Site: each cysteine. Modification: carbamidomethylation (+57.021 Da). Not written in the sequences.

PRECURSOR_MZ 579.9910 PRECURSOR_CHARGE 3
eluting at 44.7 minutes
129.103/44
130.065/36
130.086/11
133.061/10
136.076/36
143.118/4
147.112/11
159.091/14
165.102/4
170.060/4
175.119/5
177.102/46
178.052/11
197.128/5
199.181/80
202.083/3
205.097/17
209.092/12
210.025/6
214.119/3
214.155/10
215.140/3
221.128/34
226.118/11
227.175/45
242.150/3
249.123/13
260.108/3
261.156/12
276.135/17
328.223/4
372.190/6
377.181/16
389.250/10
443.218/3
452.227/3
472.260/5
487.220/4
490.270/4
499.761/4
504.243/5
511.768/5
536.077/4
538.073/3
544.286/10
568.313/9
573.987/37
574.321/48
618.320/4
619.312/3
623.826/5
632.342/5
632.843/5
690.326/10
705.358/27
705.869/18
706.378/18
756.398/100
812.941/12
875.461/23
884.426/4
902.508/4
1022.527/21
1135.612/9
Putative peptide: LLTFQIFGISNDNKK (confidence 99%)
Mods: none; Error: +2.9 ppm; Share of listed intensity explained: 74%; Backbone bonds with an ion: 11 of 14; Organism: Dictyostelium discoideum; Measured neutral mass: 1736.951 Da
Assignments:
- 147.112: y1
- 389.250: y3
- 618.320: y5
- 705.358: y6
- 875.461: y8
- 1022.527: y9
- 511.768: y9 2+
- 1135.612: y10
- 568.313: y10 2+
- 632.342: y11 2+
- 705.869: y12 2+
- 756.398: y13 2+
- 812.941: y14 2+
- 227.175: b2
- 328.223: b3
- 129.103: y1-H2O
- 130.086: y1-NH3
- 623.826: y11-NH3 2+
- 902.508: b8-H2O
- 199.181: a2
- 573.987: prec-H2O 3+
- 574.321: prec-NH3 3+
- 177.102: int FG-CO
- 197.128: int LT-H2O
- 202.083: int SN
- 205.097: int FG
- 214.155: int QI-CO
- 215.140: int LT
- 221.128: int TF-CO
- 242.150: int QI
- 249.123: int TF
- 276.135: int FQ
- 372.190: int GISN
- 377.181: int TFQ
- 490.270: int LTFQ
- 632.843: y11 2+ iso1

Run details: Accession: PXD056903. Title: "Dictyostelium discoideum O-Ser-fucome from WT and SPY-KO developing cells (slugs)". Sampled organism(s): Dictyostelium discoideum. Recorded for this sample: strain: AX3; genotype: wild type; treatment: immunoprecipitation with anti-O-Ser-fucose antibody; extract: anti-FOS immunoprecipitate. Digestion of the proteins employed trypsin. The mass spectrometer used was Q Exactive Plus, with HCD as the fragmentation method.